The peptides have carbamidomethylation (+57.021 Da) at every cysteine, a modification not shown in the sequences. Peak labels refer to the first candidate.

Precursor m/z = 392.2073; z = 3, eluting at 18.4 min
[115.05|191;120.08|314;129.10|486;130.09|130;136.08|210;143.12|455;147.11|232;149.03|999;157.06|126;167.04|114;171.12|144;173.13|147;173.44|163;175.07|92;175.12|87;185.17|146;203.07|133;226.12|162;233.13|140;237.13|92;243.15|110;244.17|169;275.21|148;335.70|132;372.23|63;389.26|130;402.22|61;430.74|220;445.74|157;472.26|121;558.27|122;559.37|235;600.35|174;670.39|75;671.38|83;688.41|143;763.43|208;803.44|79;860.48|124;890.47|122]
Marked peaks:
y1+ 147.11
y2+ 275.21
y3+ 389.26
y5+ 559.37
y6+ 688.41
y7+ 803.44
y7++ 402.22
y8+ 890.47
y8++ 445.74
b2+ 115.05
y1-H2O+ 129.10
y1-NH3+ 130.09
y3-NH3+ 372.23
y6-H2O+ 670.39
y6-NH3+ 671.38
y6-H2O++ 335.70
Sequences that fit: {"GGGLSDEGLNKK": "high, 99%"}
Modified residues: none; From protein: Nicotinate-nucleotide--dimethylbenzimidazole phosphoribosyltransferase (cobT, Q8RF14); Position in protein: 206-217

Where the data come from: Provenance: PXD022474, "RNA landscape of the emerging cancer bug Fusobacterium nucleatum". Species of origin: Fusobacterium nucleatum subsp. nucleatum ATCC 23726. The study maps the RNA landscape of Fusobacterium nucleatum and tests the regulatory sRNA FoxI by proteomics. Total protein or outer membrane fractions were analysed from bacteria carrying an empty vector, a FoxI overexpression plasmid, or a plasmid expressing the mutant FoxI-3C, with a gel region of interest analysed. Sample details: strain: ATCC 23726. The protease used was trypsin. Recorded with HCD fragmentation (instrument: Orbitrap Fusion).